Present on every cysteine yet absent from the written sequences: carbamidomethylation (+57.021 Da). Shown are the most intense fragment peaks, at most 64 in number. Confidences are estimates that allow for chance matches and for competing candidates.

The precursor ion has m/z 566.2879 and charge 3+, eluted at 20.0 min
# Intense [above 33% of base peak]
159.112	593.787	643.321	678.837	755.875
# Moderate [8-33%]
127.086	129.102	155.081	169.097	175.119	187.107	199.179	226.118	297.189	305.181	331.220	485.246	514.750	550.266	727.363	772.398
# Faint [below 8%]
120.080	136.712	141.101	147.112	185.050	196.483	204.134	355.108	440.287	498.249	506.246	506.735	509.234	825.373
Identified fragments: {"imm(F)": 120.08, "internal GP-28": 127.09, "internal GP": 155.08, "a2": 159.11, "b2-18": 169.10, "y1": 175.12, "b2": 187.11, "b3-18": 226.12, "y2": 331.22, "y14(3+)": 485.25, "y9-17(2+)": 506.25, "y9(2+)": 514.75, "y10(2+)": 550.27, "y11(2+)": 593.79, "y12(2+)": 643.32, "y13(2+)": 678.84, "y14(2+)": 727.36, "y15(2+)": 755.88}
Proposed sequence: SVGPAVSAPSGGHFDRR (prob. 99%)
Mods: none
Precursor error: -1.3 ppm
Intensity explained: 80%
Source protein: Nidogen (nid-1, Q93791)
Protein's organism: Caenorhabditis elegans
Neutral mass: 1695.842 Da
Order not fixed by the main ion series: S1-V2, P9-D15

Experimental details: The sample is from Caenorhabditis elegans. Sample details: material: embryos; treatment: heat stress (26 °C); extract: GFP-Trap immunoprecipitation. Digestion protease: trypsin. Instrument: Orbitrap Exploris 480 (fragmentation by HCD).